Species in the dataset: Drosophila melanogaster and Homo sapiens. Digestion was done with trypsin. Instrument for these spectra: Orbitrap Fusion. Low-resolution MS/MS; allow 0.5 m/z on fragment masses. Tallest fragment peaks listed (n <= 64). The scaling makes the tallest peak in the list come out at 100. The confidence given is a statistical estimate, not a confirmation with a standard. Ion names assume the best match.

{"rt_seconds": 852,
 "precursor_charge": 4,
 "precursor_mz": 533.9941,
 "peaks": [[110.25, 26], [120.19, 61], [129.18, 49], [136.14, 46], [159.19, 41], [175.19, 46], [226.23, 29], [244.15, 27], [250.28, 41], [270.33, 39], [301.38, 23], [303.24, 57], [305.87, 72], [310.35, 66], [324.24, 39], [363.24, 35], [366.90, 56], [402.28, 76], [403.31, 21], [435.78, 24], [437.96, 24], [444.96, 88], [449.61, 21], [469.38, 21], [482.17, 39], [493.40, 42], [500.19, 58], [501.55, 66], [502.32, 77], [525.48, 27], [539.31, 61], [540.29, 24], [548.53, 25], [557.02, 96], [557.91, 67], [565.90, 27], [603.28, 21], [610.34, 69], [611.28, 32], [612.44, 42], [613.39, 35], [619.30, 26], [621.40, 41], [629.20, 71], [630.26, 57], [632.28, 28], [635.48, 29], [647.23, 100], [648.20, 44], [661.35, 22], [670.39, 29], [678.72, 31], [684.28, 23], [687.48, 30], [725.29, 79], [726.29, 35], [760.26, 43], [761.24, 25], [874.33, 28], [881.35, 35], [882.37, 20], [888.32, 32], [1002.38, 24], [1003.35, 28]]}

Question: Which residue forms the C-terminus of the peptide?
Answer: R, arginine.

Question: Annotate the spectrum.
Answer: 175.19 [y1]; 303.24 [y2]; 402.28 [y3]; 539.31 [y4]; 270.33 [y4 2+]; 610.34 [y5]; 305.87 [y5 2+]; 725.29 [y6]; 888.32 [y7]; 1002.38 [y8]; 565.90 [y9 2+]; 687.48 [y11 2+]; 500.19 [b4]; 647.23 [b5]; 324.24 [b5 2+]; 760.26 [b6]; 874.33 [b7]; 437.96 [b7 2+]; 1003.35 [b8]; 244.15 [b2-H2O]; 482.17 [b4-H2O]; 629.20 [b5-H2O]; 120.19 [imm(F)]; 136.14 [imm(Y)]; 403.31 [y3 isotope]; 540.29 [y4 isotope]; 611.28 [y5 isotope]; 648.20 [b5 isotope]; 726.29 [y6 isotope]; 761.24 [b6 isotope]

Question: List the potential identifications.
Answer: C[Carbamidomethyl]THTFINEQNYDAHVQR, 99%